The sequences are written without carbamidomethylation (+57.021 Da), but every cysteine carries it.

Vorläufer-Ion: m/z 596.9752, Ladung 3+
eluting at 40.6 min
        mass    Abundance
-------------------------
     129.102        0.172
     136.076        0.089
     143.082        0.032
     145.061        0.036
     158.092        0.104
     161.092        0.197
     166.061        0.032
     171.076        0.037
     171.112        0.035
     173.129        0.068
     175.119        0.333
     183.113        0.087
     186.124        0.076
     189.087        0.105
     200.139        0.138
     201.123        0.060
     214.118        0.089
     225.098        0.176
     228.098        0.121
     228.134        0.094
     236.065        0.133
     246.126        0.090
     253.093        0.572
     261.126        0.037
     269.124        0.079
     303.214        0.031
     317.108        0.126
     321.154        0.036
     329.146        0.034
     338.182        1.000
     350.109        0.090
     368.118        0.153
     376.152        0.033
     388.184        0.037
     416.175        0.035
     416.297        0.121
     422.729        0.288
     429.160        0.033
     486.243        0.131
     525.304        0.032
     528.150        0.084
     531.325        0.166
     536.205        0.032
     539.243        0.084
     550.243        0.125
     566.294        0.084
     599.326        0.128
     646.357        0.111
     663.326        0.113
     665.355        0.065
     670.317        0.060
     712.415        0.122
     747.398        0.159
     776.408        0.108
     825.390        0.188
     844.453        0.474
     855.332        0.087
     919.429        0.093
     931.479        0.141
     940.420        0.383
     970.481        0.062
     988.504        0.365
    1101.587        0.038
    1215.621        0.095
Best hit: TSGTQVNLGSPTDDLKR (high)
Modified residues: none | Elemental formula: C73H125N23O29 | Calculated monoisotopic mass: 1787.9014 Da | Share of listed intensity explained: 43% | Bond coverage: 12 of 16 | Protein: Secreted protein (DPMN_052491, A0A9D4CLL1) | Residues: 46-62 | Stretches of unproven order: T1-S2, G3-V6
Fragment matches:
844.453 → y7
988.504 → y9
175.119 → y1
422.729 → y7 2+
161.092 → a2
531.325 → y4
747.398 → y6
931.479 → y8
200.139 → y3-NH3 2+
486.243 → y9-NH3 2+
416.297 → y3
228.098 → b3-H2O
646.357 → y5
189.087 → b2
158.092 → y1-NH3
1215.621 → y11
228.134 → internal-QV
214.118 → internal-VN
186.124 → internal-VN-CO
970.481 → y9-H2O
670.317 → b7-H2O
1101.587 → y10
171.076 → b2-H2O
145.061 → internal-SG
171.112 → internal-LG
329.146 → b4-H2O
429.160 → internal-PTDD
303.214 → y2
Likely interfering peptide: DHDCVLDYR, charge 2, m/z 596.75; its peaks: b2 253.093, y2 338.182, b3 368.118, b4 528.150, y4 566.294, y6 825.390, b7 855.332, y7 940.420

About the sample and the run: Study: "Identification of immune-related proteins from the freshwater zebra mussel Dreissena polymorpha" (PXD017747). The sample derives from Dreissena polymorpha. Protease used: trypsin. Spectrometer: Q Exactive HF.